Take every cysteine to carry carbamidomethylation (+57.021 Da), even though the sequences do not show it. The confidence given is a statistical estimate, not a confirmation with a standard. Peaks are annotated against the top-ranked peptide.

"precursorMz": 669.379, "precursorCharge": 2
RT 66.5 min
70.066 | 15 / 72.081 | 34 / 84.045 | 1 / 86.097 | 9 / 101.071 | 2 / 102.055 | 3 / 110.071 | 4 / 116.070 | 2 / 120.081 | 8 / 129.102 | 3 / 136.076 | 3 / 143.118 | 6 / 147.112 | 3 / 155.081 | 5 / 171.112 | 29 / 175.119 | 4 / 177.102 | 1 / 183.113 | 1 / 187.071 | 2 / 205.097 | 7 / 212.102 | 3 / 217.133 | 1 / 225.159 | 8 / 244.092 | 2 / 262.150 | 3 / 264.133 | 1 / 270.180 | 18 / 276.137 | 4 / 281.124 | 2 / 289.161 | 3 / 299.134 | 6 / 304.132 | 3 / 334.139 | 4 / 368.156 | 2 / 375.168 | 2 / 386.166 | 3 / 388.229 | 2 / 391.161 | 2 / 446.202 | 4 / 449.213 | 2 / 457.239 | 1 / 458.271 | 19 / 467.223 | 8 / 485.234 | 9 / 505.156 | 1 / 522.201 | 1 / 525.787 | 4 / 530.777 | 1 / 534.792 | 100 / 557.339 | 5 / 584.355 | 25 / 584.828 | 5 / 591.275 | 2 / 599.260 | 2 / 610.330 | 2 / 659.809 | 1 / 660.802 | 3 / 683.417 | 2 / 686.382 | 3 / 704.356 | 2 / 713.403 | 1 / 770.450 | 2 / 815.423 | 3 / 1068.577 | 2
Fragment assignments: 175.119: y(1)+; 289.161: y(2)+; 388.229: y(3)+; 584.355: y(5)+; 683.417: y(6)+; 770.450: y(7)+; 1068.577: y(11)+; 534.792: y(11)++; 171.112: b(2)+; 270.180: b(3)+; 525.787: y(11)-H2O++; 143.118: a(2)+; 155.081: internal PG; 212.102: internal PGG; 299.134: internal PGGS; 386.166: internal PGGSS; 485.234: internal PGGSSV; 70.066: immonium P; 72.081: immonium V; 86.097: immonium L/I
Likeliest peptide: GIVPGGSSVPVVNR
Reliability: 0.99
Calculated monoisotopic mass: 1336.7463 Da
Intensity explained: 66%
Cleavages seen: 8 of 13
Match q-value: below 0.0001
Protein: NADH dehydrogenase [ubiquinone] flavoprotein 1, mitochondrial (CNAG_01287, J9VT05)
Species: Cryptococcus neoformans
Observed mass: 1336.743 Da
Residues the ladder does not order: G1-I2, P4-S7, P10-V11

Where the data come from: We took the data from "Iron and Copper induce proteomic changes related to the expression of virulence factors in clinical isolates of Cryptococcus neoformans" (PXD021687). The sample under study is from Cryptococcus neoformans VNI. Recorded for this sample: strain: clinical isolate 2807 (VNI); material: cytoplasmic protein extract of yeast cells; medium: minimal medium. The protease used was trypsin. MS instrument: Q Exactive HF.